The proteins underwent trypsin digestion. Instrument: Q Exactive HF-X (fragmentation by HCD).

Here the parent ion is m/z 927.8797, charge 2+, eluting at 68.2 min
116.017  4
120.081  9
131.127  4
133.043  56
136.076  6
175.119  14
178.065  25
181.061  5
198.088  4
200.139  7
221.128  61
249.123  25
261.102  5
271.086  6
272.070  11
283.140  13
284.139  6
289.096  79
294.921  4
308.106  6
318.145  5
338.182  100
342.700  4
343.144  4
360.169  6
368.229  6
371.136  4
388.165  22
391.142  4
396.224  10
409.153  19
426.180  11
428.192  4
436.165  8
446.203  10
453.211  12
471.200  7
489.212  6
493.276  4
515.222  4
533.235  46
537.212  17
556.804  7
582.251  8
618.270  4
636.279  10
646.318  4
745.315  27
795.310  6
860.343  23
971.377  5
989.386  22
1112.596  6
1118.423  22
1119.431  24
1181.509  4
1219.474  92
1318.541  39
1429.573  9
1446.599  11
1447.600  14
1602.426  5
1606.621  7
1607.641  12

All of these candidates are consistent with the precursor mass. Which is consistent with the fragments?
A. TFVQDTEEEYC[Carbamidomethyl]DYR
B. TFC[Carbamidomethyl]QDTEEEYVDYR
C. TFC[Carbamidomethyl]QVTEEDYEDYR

Select C (TFC[Carbamidomethyl]QVTEEDYEDYR). For the b and y ions, the match counts are 5 for A, 9 for B and 16 for C.

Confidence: high
Fragment assignments:
m/z 175.119: y1
m/z 338.182: y2
m/z 453.211: y3
m/z 582.251: y4
m/z 745.315: y5
m/z 860.343: y6
m/z 989.386: y7
m/z 1118.423: y8
m/z 1219.474: y9
m/z 1318.541: y10
m/z 1446.599: y11
m/z 1606.621: y12
m/z 249.123: b2
m/z 409.153: b3
m/z 537.212: b4
m/z 636.279: b5
m/z 971.377: y7-18
m/z 1429.573: y11-17
m/z 795.310: y12-17^2+
m/z 391.142: b3-18
m/z 618.270: b5-18
m/z 221.128: a2
m/z 261.102: internal C[Carbamidomethyl]Q-28
m/z 289.096: internal C[Carbamidomethyl]Q
m/z 308.106: internal FC[Carbamidomethyl]
m/z 388.165: internal C[Carbamidomethyl]QV
m/z 436.165: internal FC[Carbamidomethyl]Q
m/z 489.212: internal C[Carbamidomethyl]QVT
m/z 120.081: imm. F
m/z 133.043: imm. C(cam)
m/z 136.076: imm. Y
m/z 1119.431: y8 M+1
m/z 1447.600: y11 M+1